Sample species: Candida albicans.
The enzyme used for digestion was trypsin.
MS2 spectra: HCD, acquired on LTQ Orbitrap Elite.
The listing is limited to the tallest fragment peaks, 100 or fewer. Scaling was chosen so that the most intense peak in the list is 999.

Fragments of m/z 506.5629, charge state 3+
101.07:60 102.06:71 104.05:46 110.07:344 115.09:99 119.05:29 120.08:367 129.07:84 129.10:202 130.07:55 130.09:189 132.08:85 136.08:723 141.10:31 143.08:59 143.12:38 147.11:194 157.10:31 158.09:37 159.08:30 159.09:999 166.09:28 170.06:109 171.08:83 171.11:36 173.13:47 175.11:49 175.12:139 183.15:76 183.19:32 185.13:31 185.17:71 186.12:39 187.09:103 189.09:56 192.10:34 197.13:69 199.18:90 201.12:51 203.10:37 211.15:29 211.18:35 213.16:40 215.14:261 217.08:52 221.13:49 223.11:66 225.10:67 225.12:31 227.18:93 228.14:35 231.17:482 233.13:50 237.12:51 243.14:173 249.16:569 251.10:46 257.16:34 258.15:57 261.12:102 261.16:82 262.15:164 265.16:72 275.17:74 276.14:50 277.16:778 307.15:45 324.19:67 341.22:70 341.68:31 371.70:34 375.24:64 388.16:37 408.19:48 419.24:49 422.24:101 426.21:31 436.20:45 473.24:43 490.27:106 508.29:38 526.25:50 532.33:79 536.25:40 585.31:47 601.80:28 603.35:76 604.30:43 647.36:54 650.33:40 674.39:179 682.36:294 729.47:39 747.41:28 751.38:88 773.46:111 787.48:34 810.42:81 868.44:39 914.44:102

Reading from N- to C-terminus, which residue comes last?
That is arginine (R).

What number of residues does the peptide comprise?
Its length is 12 residues.

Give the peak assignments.
175.12 y(1) | 262.15 y(2) | 375.24 y(3) | 490.27 y(4) | 604.30 y(5) | 751.38 y(6) | 914.44 y(7) | 526.25 y(8)++ | 217.08 b(2) | 158.09 y(1)-NH3 | 473.24 y(4)-NH3 | 237.12 y(4)-NH3++ | 189.09 a(2) | 388.16 YSH internal | 110.07 imm(H) | 120.08 imm(F) | 136.08 imm(Y)

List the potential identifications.
1. TDYSHYFNDLSR | high, 99%
Likely co-fragmented peptide: AAWPYFQK/2 at m/z 505.76, with 143.08 b(2) | 147.11 y(1) | 275.17 y(2) | 422.24 y(3) | 426.21 b(4) | 585.31 y(4) | 682.36 y(5) | 868.44 y(6)